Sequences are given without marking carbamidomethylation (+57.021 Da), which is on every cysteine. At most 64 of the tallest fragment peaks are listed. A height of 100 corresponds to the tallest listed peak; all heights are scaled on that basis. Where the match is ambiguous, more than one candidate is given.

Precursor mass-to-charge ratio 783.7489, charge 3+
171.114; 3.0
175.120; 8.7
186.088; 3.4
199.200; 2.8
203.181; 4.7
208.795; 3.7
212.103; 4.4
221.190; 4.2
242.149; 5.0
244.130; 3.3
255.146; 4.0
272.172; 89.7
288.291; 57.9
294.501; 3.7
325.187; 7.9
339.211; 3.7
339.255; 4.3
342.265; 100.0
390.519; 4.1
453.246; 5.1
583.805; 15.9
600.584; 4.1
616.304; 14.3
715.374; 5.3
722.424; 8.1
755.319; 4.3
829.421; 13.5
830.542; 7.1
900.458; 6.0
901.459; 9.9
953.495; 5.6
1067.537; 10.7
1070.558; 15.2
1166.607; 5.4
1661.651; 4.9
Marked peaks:
| m/z | ion |
|---|---|
| 272.172 | y(2) |
| 583.805 | y(12)-NH3^2 |
| 1070.558 | y(11) |
| 616.304 | y(6) |
| 829.421 | y(8) |
| 1067.537 | b(10) |
| 175.120 | y(1) |
| 722.424 | b(7) |
| 325.187 | b(3) |
| 900.458 | y(9) |
| 953.495 | b(9) |
| 1166.607 | b(11) |
| 715.374 | y(7) |
| 453.246 | b(4) |
| 242.149 | LQ internal |
| 212.103 | b(2) |
| 255.146 | y(2)-NH3 |
| 186.088 | AN internal |
| 171.114 | LG internal |
Match: NPLQLGVCANVLGLANVTAGDPR
ID confidence: 0.99
Runners-up: none close
Elemental formula: C100H169N31O32S | Precursor mass error: -0.9 ppm | Matched intensity: 51% | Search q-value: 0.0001 | Protein: Bifunctional inhibitor/lipid-transfer protein/seed storage 2S albumin superfamily protein (At4g22490, Q9SUX0) | Residues: 40-62 | Neutral mass: 2348.225 Da

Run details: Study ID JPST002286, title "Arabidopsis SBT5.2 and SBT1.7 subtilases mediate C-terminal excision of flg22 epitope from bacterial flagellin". Apoplastic fluid or o-chlorophenol-extracted culture medium proteins (or gel pieces) reduced with TCEP, alkylated, Lys-C/trypsin digested, C18 desalted; flagellin digests extracted without trypsin. Nano-LC C18, Q Exactive DDA, HCD top10. Experimental condition: organism: Arabidopsis thaliana; strain: Columbia; material: submerged culture medium; genotype: wild type; medium: B5 liquid medium with 1% sucrose; extract: Lys-C/trypsin digest. The protein sample was treated with trypsin for digestion. Setup: Q Exactive, HCD.